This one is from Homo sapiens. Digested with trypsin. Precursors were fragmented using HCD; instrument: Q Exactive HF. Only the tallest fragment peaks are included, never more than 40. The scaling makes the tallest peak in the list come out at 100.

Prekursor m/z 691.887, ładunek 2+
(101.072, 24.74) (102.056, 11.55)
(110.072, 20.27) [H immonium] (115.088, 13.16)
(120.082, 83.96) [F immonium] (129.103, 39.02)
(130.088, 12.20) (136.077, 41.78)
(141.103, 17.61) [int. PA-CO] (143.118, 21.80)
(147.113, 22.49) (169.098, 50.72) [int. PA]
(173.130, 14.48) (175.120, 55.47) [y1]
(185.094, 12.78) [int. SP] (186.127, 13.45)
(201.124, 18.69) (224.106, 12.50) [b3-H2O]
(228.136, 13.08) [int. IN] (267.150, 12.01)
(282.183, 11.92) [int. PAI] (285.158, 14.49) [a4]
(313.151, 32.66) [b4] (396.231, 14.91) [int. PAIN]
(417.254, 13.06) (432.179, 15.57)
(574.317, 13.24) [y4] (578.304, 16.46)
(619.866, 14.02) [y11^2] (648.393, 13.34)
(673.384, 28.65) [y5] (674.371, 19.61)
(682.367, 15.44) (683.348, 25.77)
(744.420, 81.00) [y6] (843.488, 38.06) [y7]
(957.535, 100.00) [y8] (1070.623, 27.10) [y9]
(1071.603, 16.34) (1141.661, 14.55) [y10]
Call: GSPAINVAVH[Oxidation]VFR
ID confidence: likely
Next best: none